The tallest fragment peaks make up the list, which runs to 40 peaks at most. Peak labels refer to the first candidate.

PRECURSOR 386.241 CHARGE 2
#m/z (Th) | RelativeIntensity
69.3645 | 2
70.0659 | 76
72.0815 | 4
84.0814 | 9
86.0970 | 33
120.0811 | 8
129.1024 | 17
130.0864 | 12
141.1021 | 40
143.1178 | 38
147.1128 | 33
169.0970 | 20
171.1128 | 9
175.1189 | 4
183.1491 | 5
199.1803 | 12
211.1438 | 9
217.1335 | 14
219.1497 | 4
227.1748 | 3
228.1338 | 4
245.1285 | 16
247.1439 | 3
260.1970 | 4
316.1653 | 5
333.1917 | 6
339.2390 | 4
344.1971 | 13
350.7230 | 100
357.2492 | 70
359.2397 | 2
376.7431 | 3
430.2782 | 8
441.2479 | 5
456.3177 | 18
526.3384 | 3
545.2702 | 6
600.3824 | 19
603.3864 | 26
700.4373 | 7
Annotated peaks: [(147.1128, "y1"), (260.1970, "y2"), (357.2492, "y3"), (456.3177, "y4"), (603.3864, "y5"), (700.4373, "y6"), (350.7230, "y6++"), (169.0970, "b2"), (316.1653, "b3"), (129.1024, "y1-H2O"), (130.0864, "y1-NH3"), (339.2390, "y3-H2O"), (141.1021, "a2"), (183.1491, "int. PL-CO"), (211.1438, "int. PL"), (217.1335, "int. PF-CO"), (219.1497, "int. FV-CO"), (245.1285, "int. PF"), (247.1439, "int. FV"), (344.1971, "int. PFV"), (441.2479, "int. PFVP"), (70.0659, "immonium P"), (72.0815, "immonium V"), (84.0814, "immonium K-NH3"), (86.0970, "immonium L/I"), (120.0811, "immonium F")]
Rank 1: APFVPLK
Match probability: 99%
Calculated monoisotopic mass: 770.4691 Da
Share of listed intensity explained: 82%
Bonds covered: 6 of 6
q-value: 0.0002
Neutral mass: 770.467 Da
Order not shown by the fragments: none

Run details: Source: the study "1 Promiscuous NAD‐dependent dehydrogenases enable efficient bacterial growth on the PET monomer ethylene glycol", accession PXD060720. The sample was taken from Paracoccus denitrificans SD1. Cell pellets lysed in detergent with heat and sonication, reduced (TCEP), alkylated (iodoacetamide), SP3 cleanup and tryptic digest, C18 desalting; nanoLC C18 reversed-phase, Orbitrap, data-independent acquisition. Experimental condition: material: cells. enzyme=trypsin. The measurements used Orbitrap Exploris 480 as the mass spectrometer and HCD for fragmentation.